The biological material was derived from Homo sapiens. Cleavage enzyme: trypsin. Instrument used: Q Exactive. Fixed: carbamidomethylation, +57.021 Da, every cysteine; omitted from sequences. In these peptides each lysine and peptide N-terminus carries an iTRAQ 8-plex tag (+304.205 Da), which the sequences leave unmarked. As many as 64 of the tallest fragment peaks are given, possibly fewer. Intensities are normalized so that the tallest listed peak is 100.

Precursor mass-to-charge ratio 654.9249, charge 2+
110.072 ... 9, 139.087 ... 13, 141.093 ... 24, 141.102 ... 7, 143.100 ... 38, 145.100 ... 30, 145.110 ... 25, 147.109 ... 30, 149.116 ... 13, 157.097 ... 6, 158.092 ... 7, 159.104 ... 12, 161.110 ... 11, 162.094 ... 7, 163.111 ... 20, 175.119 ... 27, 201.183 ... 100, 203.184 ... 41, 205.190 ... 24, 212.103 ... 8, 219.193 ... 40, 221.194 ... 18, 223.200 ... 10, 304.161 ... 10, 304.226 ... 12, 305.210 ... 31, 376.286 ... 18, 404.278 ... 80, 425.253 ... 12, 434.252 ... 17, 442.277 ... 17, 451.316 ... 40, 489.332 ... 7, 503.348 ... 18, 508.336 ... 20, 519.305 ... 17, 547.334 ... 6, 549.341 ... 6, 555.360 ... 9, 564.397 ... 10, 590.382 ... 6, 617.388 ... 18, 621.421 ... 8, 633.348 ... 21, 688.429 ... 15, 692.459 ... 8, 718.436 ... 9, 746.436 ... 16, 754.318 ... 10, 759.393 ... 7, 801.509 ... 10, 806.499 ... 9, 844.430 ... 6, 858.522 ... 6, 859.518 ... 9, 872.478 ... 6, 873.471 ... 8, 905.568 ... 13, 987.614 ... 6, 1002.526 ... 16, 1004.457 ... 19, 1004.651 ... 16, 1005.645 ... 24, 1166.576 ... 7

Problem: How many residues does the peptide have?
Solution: Its length is 7 residues.

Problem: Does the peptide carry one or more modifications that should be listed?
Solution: No, none.

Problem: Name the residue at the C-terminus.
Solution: Lysine (K)

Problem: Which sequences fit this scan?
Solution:
1) VVNALGK: 99%

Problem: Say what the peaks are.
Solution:
  305.210 intact tag
  376.286 a1
  404.278 b1
  451.316 y1
  503.348 b2
  508.336 y2
  617.388 b3
  621.421 y3
  688.429 b4
  692.459 y4
  801.509 b5
  806.499 y5
  905.568 y6

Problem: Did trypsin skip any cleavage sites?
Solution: Missed sites: 0.

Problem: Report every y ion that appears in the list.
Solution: y1, y2, y3, y4, y5 and y6.